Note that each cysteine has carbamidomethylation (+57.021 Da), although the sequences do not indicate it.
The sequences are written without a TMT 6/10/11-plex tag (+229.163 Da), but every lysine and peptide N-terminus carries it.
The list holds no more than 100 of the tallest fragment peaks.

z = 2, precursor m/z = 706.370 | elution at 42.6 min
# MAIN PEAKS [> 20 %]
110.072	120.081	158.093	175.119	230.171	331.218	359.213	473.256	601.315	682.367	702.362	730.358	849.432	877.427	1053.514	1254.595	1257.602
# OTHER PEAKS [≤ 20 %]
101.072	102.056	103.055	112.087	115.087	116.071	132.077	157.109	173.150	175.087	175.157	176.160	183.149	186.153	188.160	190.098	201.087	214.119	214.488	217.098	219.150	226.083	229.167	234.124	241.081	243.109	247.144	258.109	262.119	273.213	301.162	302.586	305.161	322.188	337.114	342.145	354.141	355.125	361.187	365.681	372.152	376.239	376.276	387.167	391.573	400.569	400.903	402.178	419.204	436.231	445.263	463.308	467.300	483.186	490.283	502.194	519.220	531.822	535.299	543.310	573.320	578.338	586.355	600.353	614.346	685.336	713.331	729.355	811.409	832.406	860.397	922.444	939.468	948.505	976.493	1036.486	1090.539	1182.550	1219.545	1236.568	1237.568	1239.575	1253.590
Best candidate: ENQEFVNFR (confidence 90%)
Modifications: only the fixed ones
Molecular formula: C60[13C]4H95N16[15N]O19
Monoisotopic mass: 1410.7095 Da
Cleavages seen: 8 of 8
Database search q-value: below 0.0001
Source protein: Protein NipSnap homolog 2 (Nipsnap2, O55126)
Location: 141-149
Species: Mus musculus
Marked peaks:
m/z 101.072: imm. Q
m/z 102.056: imm. E
m/z 112.087: imm. R-NH3
m/z 120.081: imm. F
m/z 157.109: y(1)-H2O
m/z 158.093: y(1)-NH3
m/z 175.119: y(1)
m/z 214.119: int. VN
m/z 219.150: int. FV-CO
m/z 230.171: cleaved tag
m/z 234.124: int. NF-CO
m/z 243.109: int. NQ
m/z 247.144: int. FV
m/z 258.109: int. QE
m/z 262.119: int. NF
m/z 305.161: y(2)-NH3
m/z 322.188: y(2)
m/z 331.218: a(1)
m/z 354.141: int. NQE-H2O
m/z 359.213: b(1)
m/z 361.187: int. FVN
m/z 372.152: int. NQE
m/z 419.204: y(3)-NH3
m/z 436.231: y(3)
m/z 445.263: a(2)
m/z 473.256: b(2)
m/z 519.220: int. NQEF
m/z 535.299: y(4)
m/z 573.320: a(3)
m/z 601.315: b(3)
m/z 682.367: y(5)
m/z 702.362: a(4)
m/z 713.331: b(4)-NH3
m/z 730.358: b(4)
m/z 811.409: y(6)
m/z 849.432: a(5)
m/z 860.397: b(5)-NH3
m/z 877.427: b(5)
m/z 922.444: y(7)-NH3
m/z 939.468: y(7)
m/z 948.505: a(6)
m/z 976.493: b(6)
m/z 1036.486: y(8)-NH3
m/z 1053.514: y(8)
m/z 1090.539: b(7)

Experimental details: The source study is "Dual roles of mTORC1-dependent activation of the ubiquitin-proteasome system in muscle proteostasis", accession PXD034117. The sample under study is from Mus musculus. Experimental condition: material: skeletal muscle. The digest was prepared with trypsin. Acquisition was done on Q Exactive HF.